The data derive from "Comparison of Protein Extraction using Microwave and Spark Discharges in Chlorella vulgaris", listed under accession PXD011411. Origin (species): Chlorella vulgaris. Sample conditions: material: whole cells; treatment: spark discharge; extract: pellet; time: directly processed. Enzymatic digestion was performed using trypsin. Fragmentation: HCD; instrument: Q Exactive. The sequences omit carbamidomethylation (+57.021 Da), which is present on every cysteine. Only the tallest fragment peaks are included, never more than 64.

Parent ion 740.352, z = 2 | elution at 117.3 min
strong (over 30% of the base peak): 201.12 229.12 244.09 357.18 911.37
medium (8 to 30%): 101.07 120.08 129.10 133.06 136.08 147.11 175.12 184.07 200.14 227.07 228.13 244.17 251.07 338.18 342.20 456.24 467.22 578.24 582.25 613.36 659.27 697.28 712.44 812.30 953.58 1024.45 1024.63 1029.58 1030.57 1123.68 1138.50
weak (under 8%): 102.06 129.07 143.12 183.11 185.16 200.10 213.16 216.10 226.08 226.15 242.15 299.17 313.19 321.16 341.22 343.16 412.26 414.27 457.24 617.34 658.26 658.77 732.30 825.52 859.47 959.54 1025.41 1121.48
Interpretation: DLINIVDDDEYR 99%
Mods: none
Calculated monoisotopic mass: 1478.6889 Da
Explained intensity: 32%
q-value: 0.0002
From protein: Myb-like domain-containing protein (D9Q98_006383, A0A9D4YV93)
Protein's organism: Chlorella vulgaris
Neutral mass: 1478.689 Da
Residues the ladder does not order: D1-L2
Fragment assignments: 102.06 (immonium E), 136.08 (immonium Y), 175.12 (y1), 201.12 (a2), 229.12 (b2), 321.16 (y2-NH3), 338.18 (y2), 341.22 (internal-LIN), 342.20 (b3), 456.24 (b4), 467.22 (y3), 582.25 (y4), 697.28 (y5), 812.30 (y6), 911.37 (y7), 1121.48 (y9-NH3), 1138.50 (y9)
Likely co-fragmented peptide: DQLVAQLVAQGLPK, 2+, precursor 740.43. Ions: 147.11 (y1), 244.09 (b2), 244.17 (y2), 357.18 (b3), 414.27 (y4), 613.36 (y6), 712.44 (y7), 953.58 (y9), 1123.68 (y11)